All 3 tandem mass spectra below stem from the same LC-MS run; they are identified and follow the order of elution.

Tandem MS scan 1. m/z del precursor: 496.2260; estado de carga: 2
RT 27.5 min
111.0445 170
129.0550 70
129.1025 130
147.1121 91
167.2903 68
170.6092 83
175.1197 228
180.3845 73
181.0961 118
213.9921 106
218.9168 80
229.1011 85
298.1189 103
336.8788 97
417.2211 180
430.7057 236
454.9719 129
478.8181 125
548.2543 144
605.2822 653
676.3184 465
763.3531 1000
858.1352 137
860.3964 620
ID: MPSAGMQNR [0.99]
Interpreted peaks:
111.0445 170 "?"
129.0550 70 "?"
129.1025 130 "?"
147.1121 91 "?"
167.2903 68 "?"
170.6092 83 "?"
175.1197 228 "y1"
180.3845 73 "?"
181.0961 118 "?"
213.9921 106 "?"
218.9168 80 "?"
229.1011 85 "b2"
298.1189 103 "b3-H2O"
336.8788 97 "?"
417.2211 180 "y3"
430.7057 236 "y8^2"
454.9719 129 "?"
478.8181 125 "?"
548.2543 144 "y4"
605.2822 653 "y5"
676.3184 465 "y6"
763.3531 1000 "y7"
858.1352 137 "?"
860.3964 620 "y8"

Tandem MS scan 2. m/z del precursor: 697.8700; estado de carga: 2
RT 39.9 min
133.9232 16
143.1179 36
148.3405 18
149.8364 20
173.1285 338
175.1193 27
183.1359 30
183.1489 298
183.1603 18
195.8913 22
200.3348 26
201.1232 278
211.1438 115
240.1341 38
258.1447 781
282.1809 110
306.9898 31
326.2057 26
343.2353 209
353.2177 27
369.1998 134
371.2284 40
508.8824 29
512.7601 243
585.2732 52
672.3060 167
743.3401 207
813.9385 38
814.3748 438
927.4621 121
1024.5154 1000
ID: SLGLPIAASSEGHR [0.99]
Interpreted peaks:
133.9232 16 "?"
143.1179 36 "?"
148.3405 18 "?"
149.8364 20 "?"
173.1285 338 "a2"
175.1193 27 "y1"
183.1359 30 "?"
183.1489 298 "LP-CO internal"
183.1603 18 "?"
195.8913 22 "?"
200.3348 26 "?"
201.1232 278 "b2"
211.1438 115 "LP internal"
240.1341 38 "b3-H2O"
258.1447 781 "b3"
282.1809 110 "PIA internal"
306.9898 31 "?"
326.2057 26 "?"
343.2353 209 "a4"
353.2177 27 "b4-H2O"
369.1998 134 "y3"
371.2284 40 "b4"
508.8824 29 "?"
512.7601 243 "y10^2"
585.2732 52 "y5"
672.3060 167 "y6"
743.3401 207 "y7"
813.9385 38 "?"
814.3748 438 "y8"
927.4621 121 "y9"
1024.5154 1000 "y10"

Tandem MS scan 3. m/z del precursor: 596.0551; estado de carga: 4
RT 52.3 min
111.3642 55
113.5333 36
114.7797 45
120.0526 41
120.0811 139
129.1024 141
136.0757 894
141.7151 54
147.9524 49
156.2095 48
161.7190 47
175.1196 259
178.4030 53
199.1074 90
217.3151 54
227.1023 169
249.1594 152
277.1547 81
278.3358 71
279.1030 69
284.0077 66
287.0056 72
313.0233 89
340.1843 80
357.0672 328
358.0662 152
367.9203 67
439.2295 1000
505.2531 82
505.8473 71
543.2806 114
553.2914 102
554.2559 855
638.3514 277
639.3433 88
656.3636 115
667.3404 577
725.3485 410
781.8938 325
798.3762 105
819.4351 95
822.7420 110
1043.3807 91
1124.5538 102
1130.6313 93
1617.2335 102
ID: SKTPEIYLAYRNFMIDTYR [0.98]
Interpreted peaks:
111.3642 55 "?"
113.5333 36 "?"
114.7797 45 "?"
120.0526 41 "?"
120.0811 139 "imm F"
129.1024 141 "?"
136.0757 894 "imm Y"
141.7151 54 "?"
147.9524 49 "?"
156.2095 48 "?"
161.7190 47 "?"
175.1196 259 "y1"
178.4030 53 "?"
199.1074 90 "b2-NH3"
217.3151 54 "?"
227.1023 169 "PE internal"
249.1594 152 "IY-CO internal"
277.1547 81 "IY internal"
278.3358 71 "?"
279.1030 69 "?"
284.0077 66 "?"
287.0056 72 "?"
313.0233 89 "?"
340.1843 80 "PEI internal"
357.0672 328 "?"
358.0662 152 "?"
367.9203 67 "?"
439.2295 1000 "y3"
505.2531 82 "AYRN internal"
505.8473 71 "?"
543.2806 114 "b5"
553.2914 102 "?"
554.2559 855 "y4"
638.3514 277 "b6-H2O"
639.3433 88 "b6-NH3"
656.3636 115 "b6"
667.3404 577 "y5"
725.3485 410 "y11^2"
781.8938 325 "y12^2"
798.3762 105 "y6"
819.4351 95 "b7"
822.7420 110 "?"
1043.3807 91 "?"
1124.5538 102 "?"
1130.6313 93 "?"
1617.2335 102 "?"

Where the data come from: Material from Homo sapiens was analysed. The proteins were cleaved with trypsin. Fragmented by HCD.